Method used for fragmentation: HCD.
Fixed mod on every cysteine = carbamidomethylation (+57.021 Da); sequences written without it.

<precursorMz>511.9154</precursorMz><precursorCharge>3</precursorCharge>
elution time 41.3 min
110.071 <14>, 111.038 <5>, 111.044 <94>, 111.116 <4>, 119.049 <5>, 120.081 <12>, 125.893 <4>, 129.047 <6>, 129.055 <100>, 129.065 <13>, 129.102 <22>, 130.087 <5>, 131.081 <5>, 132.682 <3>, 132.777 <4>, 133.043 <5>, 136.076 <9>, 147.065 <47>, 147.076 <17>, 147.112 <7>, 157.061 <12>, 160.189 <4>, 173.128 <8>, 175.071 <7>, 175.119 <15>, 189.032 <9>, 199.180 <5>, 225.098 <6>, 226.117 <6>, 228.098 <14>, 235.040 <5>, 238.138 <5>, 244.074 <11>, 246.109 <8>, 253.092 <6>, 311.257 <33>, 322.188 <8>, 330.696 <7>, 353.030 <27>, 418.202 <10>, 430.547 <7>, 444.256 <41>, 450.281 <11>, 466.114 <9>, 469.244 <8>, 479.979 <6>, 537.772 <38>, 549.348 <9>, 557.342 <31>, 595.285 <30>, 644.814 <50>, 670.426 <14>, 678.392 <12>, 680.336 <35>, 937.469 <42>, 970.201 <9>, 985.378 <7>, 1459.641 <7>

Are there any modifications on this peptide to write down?
None.

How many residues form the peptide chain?
It has 14 residues.

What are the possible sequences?
SSAVDHGSDEVKFR, probability 99%

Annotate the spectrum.
immonium H 110.07; immonium F 120.08; a2 147.08; b2-H2O 157.06; b2 175.07; y1 175.12; b3-H2O 228.10; b3 246.11; y2 322.19; y5-H2O^2+ 330.70; y3 450.28; y8^2+ 469.24; y9^2+ 537.77; y4 549.35; y10^2+ 595.29; y11^2+ 644.81; y5 678.39; y12^2+ 680.34; y8 937.47; b10 985.38

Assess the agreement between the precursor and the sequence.
Expected m/z 511.9146; deviation +1.6 ppm.